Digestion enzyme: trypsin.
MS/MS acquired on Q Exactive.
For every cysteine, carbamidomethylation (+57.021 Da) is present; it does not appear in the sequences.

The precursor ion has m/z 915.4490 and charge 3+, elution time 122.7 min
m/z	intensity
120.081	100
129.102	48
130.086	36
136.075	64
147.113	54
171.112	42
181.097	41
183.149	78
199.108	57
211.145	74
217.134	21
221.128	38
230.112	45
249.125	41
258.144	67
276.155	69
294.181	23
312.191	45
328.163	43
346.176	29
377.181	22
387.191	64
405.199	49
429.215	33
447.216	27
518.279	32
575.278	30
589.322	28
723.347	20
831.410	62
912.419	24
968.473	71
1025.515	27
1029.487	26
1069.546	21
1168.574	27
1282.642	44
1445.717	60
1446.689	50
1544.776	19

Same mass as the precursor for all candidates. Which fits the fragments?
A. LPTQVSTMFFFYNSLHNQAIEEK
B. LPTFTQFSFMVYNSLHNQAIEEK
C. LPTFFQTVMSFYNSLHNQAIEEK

Select B (LPTFTQFSFMVYNSLHNQAIEEK). The b and y ion matches total 13 for A, 15 for B and 13 for C.

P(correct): 0.99
Ion assignments: 147.113 (y1) | 276.155 (y2) | 405.199 (y3) | 518.279 (y4) | 589.322 (y5) | 831.410 (y7) | 968.473 (y8) | 1168.574 (y10) | 1282.642 (y11) | 1445.717 (y12) | 723.347 (y12^2) | 1544.776 (y13) | 211.145 (b2) | 312.191 (b3) | 1069.546 (b9) | 129.102 (y1-18) | 130.086 (y1-17) | 258.144 (y2-18) | 387.191 (y3-18) | 294.181 (b3-18) | 183.149 (a2) | 171.112 (internal PT-28) | 181.097 (internal PT-18) | 199.108 (internal PT) | 221.128 (internal TF-28) | 230.112 (internal TQ) | 249.125 (internal TF) | 328.163 (internal PTF-18) | 346.176 (internal PTF) | 377.181 (internal FTQ) | 575.278 (internal PTFTQ) | 120.081 (immonium F) | 136.075 (immonium Y)